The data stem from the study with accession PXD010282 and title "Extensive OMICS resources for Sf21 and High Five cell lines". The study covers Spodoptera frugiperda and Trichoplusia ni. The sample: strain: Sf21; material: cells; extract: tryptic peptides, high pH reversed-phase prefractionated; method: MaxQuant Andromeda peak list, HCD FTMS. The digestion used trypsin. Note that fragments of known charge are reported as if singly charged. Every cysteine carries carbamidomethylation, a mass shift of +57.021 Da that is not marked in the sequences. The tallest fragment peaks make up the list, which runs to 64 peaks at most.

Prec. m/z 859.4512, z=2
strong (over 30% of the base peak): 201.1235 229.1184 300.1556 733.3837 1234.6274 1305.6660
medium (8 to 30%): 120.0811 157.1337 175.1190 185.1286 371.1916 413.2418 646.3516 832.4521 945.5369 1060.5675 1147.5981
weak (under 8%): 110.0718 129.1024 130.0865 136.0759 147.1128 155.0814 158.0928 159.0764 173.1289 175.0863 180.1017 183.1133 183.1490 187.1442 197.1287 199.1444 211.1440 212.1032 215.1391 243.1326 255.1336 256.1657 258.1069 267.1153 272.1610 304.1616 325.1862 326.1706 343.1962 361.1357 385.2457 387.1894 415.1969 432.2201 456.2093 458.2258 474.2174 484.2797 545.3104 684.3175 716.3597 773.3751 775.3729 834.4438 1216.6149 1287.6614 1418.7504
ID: DLAIASSDIVSTLQER [secure]
Elemental formula: C72H124N20O28
Calculated mass: 1716.8894 Da
Mass error: -0.9 ppm
Explained intensity: 86%
Observed mass: 1716.888 Da
Residues the ladder does not order: D1-L2, T12-L13
Interpreted peaks: b3+ (300.1556), y12+ (1305.6660), b2+ (229.1184), y11+ (1234.6274), y6+ (733.3837), a2+ (201.1235), y7+ (832.4521), y8+ (945.5369), y10+ (1147.5981), y1+ (175.1190), y9+ (1060.5675), int. LA (185.1286), int. LA-CO (157.1337), b4+ (413.2418), int. LQE (371.1916), y5+ (646.3516), y13+ (1418.7504), y12-H2O+ (1287.6614), y3+ (432.2201), b5+ (484.2797), y11-H2O+ (1216.6149), y2+ (304.1616), int. AIA (256.1657), a4+ (385.2457), int. TL (215.1391), int. TL-CO (187.1442), int. ASSD (361.1357), int. TLQ-H2O (325.1862), int. TLQ (343.1962), int. AS (159.0764), b8+ (773.3751), int. QE (258.1069), a3+ (272.1610), int. TL-H2O (197.1287), y1-NH3+ (158.0928), y3-NH3+ (415.1969), y6-NH3+ (716.3597)